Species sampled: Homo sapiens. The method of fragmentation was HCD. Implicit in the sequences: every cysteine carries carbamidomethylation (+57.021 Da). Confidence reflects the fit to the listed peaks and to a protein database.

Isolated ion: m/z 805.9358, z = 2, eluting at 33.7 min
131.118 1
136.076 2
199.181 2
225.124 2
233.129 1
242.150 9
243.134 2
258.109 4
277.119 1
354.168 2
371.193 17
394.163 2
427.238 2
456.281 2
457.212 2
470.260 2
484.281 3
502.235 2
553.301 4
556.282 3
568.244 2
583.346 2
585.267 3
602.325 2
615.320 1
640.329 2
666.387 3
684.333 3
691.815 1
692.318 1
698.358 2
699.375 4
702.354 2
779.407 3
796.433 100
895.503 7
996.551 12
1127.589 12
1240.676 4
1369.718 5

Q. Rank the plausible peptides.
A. IQEIMTVPPPSVSGR [confident, 99%]

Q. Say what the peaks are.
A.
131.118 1 ?
136.076 2 ?
199.181 2 ?
225.124 2 b2-NH3
233.129 1 ?
242.150 9 b2
243.134 2 int EI
258.109 4 int QE
277.119 1 ?
354.168 2 b3-NH3
371.193 17 b3
394.163 2 ?
427.238 2 ?
456.281 2 a4
457.212 2 ?
470.260 2 ?
484.281 3 b4
502.235 2 int QEIM
553.301 4 ?
556.282 3 ?
568.244 2 ?
583.346 2 ?
585.267 3 ?
602.325 2 y6
615.320 1 b5
640.329 2 ?
666.387 3 ?
684.333 3 ?
691.815 1 ?
692.318 1 ?
698.358 2 b6-H2O
699.375 4 y7
702.354 2 ?
779.407 3 y8-NH3
796.433 100 y8
895.503 7 y9
996.551 12 y10
1127.589 12 y11
1240.676 4 y12
1369.718 5 y13

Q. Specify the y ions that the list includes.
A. y6, y7, y8, y9, y10, y11, y12 and y13.

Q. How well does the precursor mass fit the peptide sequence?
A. The mass error is +4.5 ppm, as the calculated m/z is 805.9322.

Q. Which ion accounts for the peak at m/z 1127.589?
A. The peak at m/z 1127.589 is y11: the last 11 residues (MTVPPPSVSGR), charge 1+.

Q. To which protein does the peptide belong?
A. TraB domain-containing protein (TRABD, Q9H4I3), residues 314 to 328.